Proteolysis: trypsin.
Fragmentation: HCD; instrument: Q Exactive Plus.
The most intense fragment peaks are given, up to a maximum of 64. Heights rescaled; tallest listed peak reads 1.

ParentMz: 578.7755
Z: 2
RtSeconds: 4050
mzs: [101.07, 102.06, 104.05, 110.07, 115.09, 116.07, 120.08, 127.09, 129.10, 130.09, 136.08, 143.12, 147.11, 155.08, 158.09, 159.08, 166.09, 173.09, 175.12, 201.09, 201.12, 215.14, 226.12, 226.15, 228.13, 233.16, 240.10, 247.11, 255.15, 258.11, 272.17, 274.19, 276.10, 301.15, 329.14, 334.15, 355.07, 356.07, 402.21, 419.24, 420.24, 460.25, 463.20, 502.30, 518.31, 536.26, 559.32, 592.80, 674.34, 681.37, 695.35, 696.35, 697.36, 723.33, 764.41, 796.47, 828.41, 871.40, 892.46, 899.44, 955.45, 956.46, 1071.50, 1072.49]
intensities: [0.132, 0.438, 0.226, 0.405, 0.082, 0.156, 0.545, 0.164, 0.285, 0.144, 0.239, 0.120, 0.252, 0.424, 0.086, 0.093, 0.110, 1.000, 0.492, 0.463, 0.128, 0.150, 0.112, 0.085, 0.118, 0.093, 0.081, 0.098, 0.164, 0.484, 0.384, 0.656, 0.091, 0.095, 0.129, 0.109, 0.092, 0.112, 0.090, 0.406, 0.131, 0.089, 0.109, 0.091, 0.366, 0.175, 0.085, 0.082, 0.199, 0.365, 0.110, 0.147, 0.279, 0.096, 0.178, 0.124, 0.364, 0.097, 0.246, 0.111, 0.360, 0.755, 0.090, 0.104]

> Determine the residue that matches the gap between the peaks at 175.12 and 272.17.
The gap amounts to 97.05; the matching residue is proline (P) at residue mass 97.05.

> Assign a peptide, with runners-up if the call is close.
AEGAM[Oxidation]YVFPR (99%)

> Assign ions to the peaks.
a2+ (173.09) | y8+ (956.46) | Imm-F (120.08) | y1+ (175.12) | b3+ (258.11) | b2+ (201.09) | Imm-E (102.06) | y3+ (419.24) | y2+ (272.17) | y4+ (518.31) | y5+ (681.37) | y6+ (828.41) | y8-CH4SO+ (892.46) | Imm-Y (136.08) | Imm-M (104.05) | y6-CH4SO+ (764.41) | y2-NH3+ (255.15) | b4+ (329.14) | y7+ (899.44) | a4+ (301.15) | internal-GAM[Oxidation] (276.10) | y3-NH3+ (402.21) | y1-NH3+ (158.09) | b3-H2O+ (240.10)

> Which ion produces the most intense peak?
The peak at m/z 173.09 belongs to a2+, i.e. the first 2 residues (AE), charge 1+, minus CO.

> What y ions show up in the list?
y1, y2, y3, y4, y5, y6, y7 and y8.

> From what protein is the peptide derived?
alanine transaminase (AXG93_4620s2190, A0A176VX62), residues 442 to 451.